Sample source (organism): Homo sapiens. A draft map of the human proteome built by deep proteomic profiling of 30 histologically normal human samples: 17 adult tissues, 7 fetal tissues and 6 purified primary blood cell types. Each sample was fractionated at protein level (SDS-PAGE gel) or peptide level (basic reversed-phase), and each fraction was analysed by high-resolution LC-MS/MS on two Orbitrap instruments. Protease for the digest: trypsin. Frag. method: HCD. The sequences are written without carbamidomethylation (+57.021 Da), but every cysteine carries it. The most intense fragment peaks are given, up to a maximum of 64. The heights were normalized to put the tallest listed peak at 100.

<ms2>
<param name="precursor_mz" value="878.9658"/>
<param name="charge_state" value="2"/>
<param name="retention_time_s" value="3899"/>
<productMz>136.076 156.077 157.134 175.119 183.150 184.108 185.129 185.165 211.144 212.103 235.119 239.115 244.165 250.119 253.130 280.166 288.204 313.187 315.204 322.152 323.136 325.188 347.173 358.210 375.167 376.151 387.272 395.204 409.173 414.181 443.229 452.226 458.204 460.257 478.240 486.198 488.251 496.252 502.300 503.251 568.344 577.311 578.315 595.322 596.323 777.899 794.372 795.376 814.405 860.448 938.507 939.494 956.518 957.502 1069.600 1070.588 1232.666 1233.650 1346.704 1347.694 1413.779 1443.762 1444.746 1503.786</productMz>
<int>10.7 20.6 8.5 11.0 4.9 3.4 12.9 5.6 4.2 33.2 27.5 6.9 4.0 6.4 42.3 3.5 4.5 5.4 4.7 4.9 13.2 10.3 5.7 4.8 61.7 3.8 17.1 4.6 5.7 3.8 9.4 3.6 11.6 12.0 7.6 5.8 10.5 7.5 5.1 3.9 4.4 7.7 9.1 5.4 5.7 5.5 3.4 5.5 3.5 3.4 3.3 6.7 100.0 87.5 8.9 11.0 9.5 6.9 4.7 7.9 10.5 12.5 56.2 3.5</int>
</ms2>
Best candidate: IAQPN(+0.98)YIPTQQDVLR (fair); else IAQPNYIPTQQ(+0.98)DVLR (speculative); else IAQPNYIPTQ(+0.98)QDVLR (speculative)
The fragments leave the site open.
Protein match: Guanine nucleotide-binding protein G(i) subunit alpha-1 (GNAI1, P63096)
Species: Homo sapiens
Peak identities, assuming the first:
mz,ion
956.518,y8
1444.746,y12
387.272,y3
185.129,b2
175.119,y1
136.076,Y immonium
1232.666,y10
1069.600,y9
157.134,a2
1347.694,y11
939.494,y8-NH3
777.899,y13-H2O²⁺
313.187,b3
502.300,y4
288.204,y2
376.151,internal-PN(+0.98)Y
938.507,y8-H2O